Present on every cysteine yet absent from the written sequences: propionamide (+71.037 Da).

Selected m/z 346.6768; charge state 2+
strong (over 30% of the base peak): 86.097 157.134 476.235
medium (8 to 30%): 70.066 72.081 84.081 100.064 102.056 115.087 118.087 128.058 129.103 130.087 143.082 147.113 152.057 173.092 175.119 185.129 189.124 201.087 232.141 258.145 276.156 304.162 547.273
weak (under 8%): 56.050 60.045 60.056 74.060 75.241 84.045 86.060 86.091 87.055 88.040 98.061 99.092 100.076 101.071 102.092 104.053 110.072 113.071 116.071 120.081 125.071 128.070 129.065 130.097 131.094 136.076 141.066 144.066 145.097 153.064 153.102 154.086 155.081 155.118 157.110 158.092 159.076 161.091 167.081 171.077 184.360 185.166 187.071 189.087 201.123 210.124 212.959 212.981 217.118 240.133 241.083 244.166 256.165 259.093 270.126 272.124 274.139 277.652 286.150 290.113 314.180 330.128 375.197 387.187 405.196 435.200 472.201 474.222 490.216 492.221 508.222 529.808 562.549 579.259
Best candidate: SLGESIS (confidence 75%)
Matched peaks:
* 60.045 = a1
* 84.045 = imm E-H2O
* 86.097 = imm L/I
* 88.040 = y1-H2O
* 102.056 = imm E
* 201.123 = b2
* 240.133 = b3-H2O
* 258.145 = b3
* 387.187 = b4
* 435.200 = y4
* 474.222 = b5
* 492.221 = y5

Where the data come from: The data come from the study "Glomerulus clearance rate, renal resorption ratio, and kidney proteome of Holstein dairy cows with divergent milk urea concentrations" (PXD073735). The sample originates from Bos taurus. Proteins were proteolysed with trypsin. The spectra were recorded on Q Exactive HF.